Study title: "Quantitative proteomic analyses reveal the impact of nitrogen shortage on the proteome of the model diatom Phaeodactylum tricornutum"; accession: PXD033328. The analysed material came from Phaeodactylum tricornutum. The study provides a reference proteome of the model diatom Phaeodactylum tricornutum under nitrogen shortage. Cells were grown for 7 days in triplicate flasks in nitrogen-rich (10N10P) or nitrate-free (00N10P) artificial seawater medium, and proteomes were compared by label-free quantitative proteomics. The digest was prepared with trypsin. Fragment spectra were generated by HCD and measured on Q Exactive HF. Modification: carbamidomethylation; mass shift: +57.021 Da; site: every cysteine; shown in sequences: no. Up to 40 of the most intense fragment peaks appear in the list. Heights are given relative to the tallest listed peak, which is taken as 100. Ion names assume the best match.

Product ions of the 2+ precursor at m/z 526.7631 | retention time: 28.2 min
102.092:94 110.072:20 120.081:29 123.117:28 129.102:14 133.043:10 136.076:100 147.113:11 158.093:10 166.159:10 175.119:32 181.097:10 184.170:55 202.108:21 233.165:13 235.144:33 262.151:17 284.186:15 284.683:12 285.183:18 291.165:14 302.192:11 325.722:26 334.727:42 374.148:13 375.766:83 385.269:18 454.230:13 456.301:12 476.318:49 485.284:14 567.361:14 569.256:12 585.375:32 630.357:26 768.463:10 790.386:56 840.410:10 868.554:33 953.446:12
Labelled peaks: 175.119 [y1+] | 630.357 [y5+] | 790.386 [y6+] | 953.446 [y7+] | 158.093 [y1-NH3+] | 235.144 [a2+] | 374.148 [internal-CNV] | 133.043 [imm C(cam)] | 136.076 [imm Y]
Top hit: VYCNVLER, 0.99
Modifications: only the fixed ones
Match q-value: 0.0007
Protein match: SET domain-containing protein (PHATRDRAFT_bd1764, B7S4G9)
Residues: 609-616
Species: Phaeodactylum tricornutum
Neutral mass: 1051.512 Da
Order taken from the database: N4-E7
Likely co-fragmented peptide: LPGTIDYSGK [z=2] - 147.113 [y1+] | 291.165 [y3+] | 454.230 [y4+] | 569.256 [y5+] | 840.410 [y8+]